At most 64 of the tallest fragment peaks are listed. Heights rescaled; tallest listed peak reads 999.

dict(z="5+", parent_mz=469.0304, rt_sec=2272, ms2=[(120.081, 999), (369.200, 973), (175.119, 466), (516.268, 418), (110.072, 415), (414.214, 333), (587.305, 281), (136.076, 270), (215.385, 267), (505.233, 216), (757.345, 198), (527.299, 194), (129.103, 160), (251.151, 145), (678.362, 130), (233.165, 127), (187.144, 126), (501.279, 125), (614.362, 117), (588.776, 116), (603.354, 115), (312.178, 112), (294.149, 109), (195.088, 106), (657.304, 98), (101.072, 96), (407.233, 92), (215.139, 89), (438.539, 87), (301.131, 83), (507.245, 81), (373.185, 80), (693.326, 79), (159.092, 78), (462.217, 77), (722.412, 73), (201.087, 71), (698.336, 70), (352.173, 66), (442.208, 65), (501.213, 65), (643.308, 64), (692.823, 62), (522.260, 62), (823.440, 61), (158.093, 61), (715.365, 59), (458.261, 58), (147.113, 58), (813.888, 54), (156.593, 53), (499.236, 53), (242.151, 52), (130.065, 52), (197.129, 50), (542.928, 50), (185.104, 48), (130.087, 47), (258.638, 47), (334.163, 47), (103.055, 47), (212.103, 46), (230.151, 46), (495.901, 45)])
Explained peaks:
101.072  imm(Q)
110.072  imm(H)
120.081  imm(F)
136.076  imm(Y)
156.593  y2^2
158.093  y1-NH3
159.092  imm(W)
175.119  y1
185.104  y3^2
195.088  internal-GH
201.087  internal-AE
212.103  internal-PN
242.151  internal-IQ
258.638  y4^2
301.131  internal-NW
312.178  y2
352.173  y3-NH3
369.200  y3
373.185  b3
438.539  b10^3
462.217  b11^3
501.213  internal-YHAE
501.279  b4
505.233  b12^3
507.245  b8^2
516.268  y4
542.928  b13^3
587.305  y5
588.776  b9^2
657.304  b10^2
692.823  b11^2
693.326  b11^2 isotope
698.336  y6-NH3
715.365  y6
757.345  b12^2
813.888  b13^2
Possible identities: {"RSEKPNWDYHAEIQAFGHR": "99%"}
PTMs: none; Calculated mass: 2340.1148 Da; Precursor error: +0.3 ppm; Explained intensity: 69%; Protein: Large ribosomal subunit protein mL44 (MRPL44, Q9H9J2); Protein positions: 60-78; Measured neutral mass: 2340.116 Da; Stretches of unproven order: R1-E3, P5-D8

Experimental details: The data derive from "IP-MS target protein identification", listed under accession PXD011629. Sample details: material: SDS-PAGE gel band of immunoprecipitate; treatment: immunoprecipitation with monoclonal antibody; extract: antibody pull-down, in-gel digest. The digest was prepared with trypsin. Precursor fragmentation: HCD.